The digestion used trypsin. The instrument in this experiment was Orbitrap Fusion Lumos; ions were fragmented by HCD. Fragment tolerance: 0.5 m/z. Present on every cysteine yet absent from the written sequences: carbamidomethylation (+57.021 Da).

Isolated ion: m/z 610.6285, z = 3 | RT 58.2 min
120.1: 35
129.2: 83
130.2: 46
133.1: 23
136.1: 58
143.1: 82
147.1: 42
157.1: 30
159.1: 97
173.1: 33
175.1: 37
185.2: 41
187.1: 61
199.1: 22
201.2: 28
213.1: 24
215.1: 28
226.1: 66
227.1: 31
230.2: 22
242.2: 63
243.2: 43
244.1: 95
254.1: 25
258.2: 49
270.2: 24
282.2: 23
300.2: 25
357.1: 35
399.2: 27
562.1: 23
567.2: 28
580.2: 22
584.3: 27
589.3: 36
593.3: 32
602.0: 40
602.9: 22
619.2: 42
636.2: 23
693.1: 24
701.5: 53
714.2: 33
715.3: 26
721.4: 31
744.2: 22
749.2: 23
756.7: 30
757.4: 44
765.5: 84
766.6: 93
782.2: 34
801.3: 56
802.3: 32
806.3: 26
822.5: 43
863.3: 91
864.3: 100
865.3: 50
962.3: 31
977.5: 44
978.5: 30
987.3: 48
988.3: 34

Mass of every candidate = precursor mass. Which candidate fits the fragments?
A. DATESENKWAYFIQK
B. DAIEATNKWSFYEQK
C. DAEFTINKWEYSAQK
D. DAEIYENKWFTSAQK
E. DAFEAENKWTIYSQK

B fits best. Matched b and y ions: 5 for A, 11 for B, 4 for C, 6 for D and 5 for E.

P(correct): 99%
What each peak is:
159.1: imm W
187.1: b2
136.1: imm Y
801.3: y6
701.5: y11(2+)
987.3: y7
822.5: y13(2+)
147.1: y1
120.1: imm F
988.3: y7 13C
714.2: y5 or b12(2+)
802.3: y6 13C
567.2: y4
215.1: b4(2+)
300.2: b3
282.2: b3-H2O